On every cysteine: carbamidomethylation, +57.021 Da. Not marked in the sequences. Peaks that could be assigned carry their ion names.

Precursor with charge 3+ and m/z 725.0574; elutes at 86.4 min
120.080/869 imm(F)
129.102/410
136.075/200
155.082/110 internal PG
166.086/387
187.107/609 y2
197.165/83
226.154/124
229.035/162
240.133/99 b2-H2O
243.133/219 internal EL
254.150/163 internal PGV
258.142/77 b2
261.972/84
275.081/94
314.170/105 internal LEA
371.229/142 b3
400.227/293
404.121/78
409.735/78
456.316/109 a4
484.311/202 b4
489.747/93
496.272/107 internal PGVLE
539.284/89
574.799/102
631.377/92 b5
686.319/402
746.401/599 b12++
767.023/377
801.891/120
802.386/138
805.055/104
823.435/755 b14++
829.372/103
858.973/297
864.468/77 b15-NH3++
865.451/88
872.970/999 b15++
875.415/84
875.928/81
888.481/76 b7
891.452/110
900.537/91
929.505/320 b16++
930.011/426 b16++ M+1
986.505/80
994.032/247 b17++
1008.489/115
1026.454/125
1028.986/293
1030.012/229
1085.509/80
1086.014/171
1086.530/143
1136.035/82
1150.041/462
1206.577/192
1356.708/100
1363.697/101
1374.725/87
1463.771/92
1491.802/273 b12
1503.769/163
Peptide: KELIFQETARFQPGVLEAP
ID confidence: near certain, 99%
Other possibilities: none close
Modifications: none; Formula: C100H157N25O29; Theoretical neutral mass: 2172.1579 Da; Backbone bonds with an ion: 10 of 18; Protein's organism: Homo sapiens; Neutral mass: 2172.150 Da

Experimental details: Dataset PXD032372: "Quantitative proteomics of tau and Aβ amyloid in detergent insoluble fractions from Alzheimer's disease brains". Sample species: Homo sapiens. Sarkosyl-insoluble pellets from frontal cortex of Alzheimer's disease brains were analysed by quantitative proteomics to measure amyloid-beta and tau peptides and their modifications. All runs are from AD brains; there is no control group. Conditions of this sample: material: frontal cortex; clinical group: Alzheimer's disease. Proteins were proteolysed with Lys-N. The instrument in this experiment was Orbitrap Eclipse; ions were fragmented by HCD.